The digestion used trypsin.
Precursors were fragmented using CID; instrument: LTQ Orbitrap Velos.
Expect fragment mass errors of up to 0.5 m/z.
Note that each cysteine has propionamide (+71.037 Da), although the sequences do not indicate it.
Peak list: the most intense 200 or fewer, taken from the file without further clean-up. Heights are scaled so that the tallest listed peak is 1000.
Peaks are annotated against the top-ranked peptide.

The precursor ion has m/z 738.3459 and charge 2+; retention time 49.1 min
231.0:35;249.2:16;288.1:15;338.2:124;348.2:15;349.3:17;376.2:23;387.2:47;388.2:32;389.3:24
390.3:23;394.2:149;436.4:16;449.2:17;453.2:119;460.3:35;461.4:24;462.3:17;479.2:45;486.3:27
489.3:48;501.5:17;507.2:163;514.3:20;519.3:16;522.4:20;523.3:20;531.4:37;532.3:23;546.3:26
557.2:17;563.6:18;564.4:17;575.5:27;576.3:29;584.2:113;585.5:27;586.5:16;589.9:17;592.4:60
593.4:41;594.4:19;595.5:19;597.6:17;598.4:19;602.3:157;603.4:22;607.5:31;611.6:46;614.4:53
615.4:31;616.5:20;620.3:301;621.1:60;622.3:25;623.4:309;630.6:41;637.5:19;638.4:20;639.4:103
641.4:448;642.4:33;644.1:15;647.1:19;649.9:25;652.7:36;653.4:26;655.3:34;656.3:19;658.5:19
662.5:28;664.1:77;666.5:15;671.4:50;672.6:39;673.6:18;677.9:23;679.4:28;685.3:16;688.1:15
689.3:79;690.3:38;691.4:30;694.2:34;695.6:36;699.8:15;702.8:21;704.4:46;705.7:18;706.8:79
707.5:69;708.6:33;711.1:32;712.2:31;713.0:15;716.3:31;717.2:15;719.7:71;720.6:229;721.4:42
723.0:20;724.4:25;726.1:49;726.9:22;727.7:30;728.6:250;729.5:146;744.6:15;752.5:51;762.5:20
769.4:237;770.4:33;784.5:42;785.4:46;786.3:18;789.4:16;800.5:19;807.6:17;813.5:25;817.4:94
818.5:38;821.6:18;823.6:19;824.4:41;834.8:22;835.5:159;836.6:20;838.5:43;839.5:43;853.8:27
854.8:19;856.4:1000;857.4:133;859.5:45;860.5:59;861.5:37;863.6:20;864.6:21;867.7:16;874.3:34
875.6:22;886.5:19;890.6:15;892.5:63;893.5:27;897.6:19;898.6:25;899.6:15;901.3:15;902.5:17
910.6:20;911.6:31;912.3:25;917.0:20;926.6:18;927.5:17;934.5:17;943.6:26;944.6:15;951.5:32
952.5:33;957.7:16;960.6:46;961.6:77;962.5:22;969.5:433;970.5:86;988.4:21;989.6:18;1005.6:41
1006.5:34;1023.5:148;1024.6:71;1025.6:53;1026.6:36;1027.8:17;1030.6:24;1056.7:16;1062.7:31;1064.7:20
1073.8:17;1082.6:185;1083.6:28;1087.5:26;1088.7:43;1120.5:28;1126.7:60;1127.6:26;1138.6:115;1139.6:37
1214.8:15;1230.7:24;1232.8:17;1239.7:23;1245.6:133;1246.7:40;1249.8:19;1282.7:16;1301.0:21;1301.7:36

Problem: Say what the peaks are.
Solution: 338.2 y2, 453.2 y3, 584.2 y4, 641.4 y5, 769.4 y6, 856.4 y7, 969.5 y8, 1082.6 y9, 1245.6 y10, 623.4 y10++, 394.2 b3, 507.2 b4, 620.3 b5, 707.5 b6, 835.5 b7, 892.5 b8, 1023.5 b9, 1138.6 b10, 951.5 y8-H2O, 952.5 y8-NH3, 376.2 b3-H2O, 489.3 b4-H2O, 602.3 b5-H2O, 817.4 b7-H2O, 1120.5 b10-H2O, 592.4 a5, 603.4 b5-H2O isotope, 642.4 y5 isotope, 708.6 b6 isotope, 770.4 y6 isotope, 818.5 b7-H2O isotope, 836.6 b7 isotope, 857.4 y7 isotope, 893.5 b8 isotope, 970.5 y8 isotope, 1024.6 b9 isotope, 1083.6 y9 isotope, 1139.6 b10 isotope, 1246.7 y10 isotope

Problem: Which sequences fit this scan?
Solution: TEYLLSQGMDYR, probability 0.99